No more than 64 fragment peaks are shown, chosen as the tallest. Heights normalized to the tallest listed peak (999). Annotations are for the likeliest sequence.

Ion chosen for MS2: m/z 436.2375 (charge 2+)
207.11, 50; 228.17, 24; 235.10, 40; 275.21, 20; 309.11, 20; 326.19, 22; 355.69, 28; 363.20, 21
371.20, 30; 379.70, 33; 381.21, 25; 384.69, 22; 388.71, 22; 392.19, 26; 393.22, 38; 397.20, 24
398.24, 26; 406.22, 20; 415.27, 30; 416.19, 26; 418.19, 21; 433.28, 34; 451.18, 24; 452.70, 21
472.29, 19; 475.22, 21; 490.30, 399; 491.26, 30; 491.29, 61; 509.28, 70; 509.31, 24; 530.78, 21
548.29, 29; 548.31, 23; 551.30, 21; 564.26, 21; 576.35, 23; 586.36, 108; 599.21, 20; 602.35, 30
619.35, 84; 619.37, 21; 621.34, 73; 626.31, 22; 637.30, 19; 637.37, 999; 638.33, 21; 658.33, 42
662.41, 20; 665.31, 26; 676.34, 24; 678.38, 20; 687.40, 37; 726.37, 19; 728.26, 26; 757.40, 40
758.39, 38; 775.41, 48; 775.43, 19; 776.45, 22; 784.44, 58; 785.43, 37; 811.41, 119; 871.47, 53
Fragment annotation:
- y2, 275.21
- y4, 433.28
- y5, 490.30
- y6, 637.37
- y7, 784.44
- b2, 235.10
- y4-H2O, 415.27
- y5-H2O, 472.29
- y6-H2O, 619.35
- a2, 207.11
- precursor, 871.47
Candidates, best first:
1. SFFGGTKK (0.98)
Modified residues: none | Formula: C41H62N10O11 | Calculated monoisotopic mass: 870.4600 Da | Precursor mass error: +0.6 ppm | Bonds covered: 5 of 7 | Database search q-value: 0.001 | Order not shown by the fragments: G5-T6

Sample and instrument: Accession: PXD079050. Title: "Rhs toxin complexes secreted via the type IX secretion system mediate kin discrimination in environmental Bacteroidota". organism=Chryseobacterium nematophagum. Recorded for this sample: material: culture supernatant (secreted proteins); genotype: wild type; time: overnight culture; extract: TCA precipitation. Protease for the digest: trypsin. The instrument used was timsTOF HT.